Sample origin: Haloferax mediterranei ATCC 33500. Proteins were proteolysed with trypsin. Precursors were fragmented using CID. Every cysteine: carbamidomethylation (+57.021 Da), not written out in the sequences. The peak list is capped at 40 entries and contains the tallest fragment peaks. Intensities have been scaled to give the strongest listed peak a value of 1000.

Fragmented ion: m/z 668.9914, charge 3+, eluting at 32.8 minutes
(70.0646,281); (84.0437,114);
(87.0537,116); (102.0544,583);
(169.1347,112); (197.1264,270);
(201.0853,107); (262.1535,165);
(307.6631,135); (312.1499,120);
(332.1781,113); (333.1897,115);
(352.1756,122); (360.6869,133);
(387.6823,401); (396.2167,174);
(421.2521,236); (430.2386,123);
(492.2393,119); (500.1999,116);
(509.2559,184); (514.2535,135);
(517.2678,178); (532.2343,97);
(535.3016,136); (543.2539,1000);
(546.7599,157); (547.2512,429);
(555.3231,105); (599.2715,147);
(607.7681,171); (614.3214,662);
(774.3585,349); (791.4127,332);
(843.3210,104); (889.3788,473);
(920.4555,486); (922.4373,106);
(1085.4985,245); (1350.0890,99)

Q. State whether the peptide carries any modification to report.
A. Negative.

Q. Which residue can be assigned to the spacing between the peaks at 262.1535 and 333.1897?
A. Gap 71.0362: alanine (A), residue mass 71.0371.

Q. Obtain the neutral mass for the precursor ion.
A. (m/z − 1.00728) × 3 = 2003.952 Da.

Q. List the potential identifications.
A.
1) AHIVNQGAEPVDCPSPASR: 0.99

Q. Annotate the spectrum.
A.
- 70.0646: imm(P)
- 84.0437: imm(E-H2O)
- 87.0537: imm(N)
- 102.0544: imm(E)
- 169.1347: PV-CO internal
- 197.1264: PV internal
- 201.0853: AE internal
- 262.1535: y2
- 307.6631: y6++
- 332.1781: b6++
- 333.1897: y3
- 352.1756: b7-NH3++
- 360.6869: b7++
- 387.6823: y7++
- 396.2167: b8++
- 421.2521: b4
- 430.2386: y4
- 509.2559: b10++
- 517.2678: y5
- 535.3016: b5
- 543.2539: y10++
- 599.2715: y11-NH3++
- 607.7681: y11++
- 614.3214: y6
- 774.3585: y7
- 791.4127: b8
- 889.3788: y8
- 920.4555: b9
- 1085.4985: y10

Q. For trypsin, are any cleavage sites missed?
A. Zero.

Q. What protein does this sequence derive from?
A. Tryptophanase (tnaA, I3R0J3), residues 124 to 142.

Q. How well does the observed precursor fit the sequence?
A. From the calculated m/z, 668.9901, an error of +2.0 ppm follows.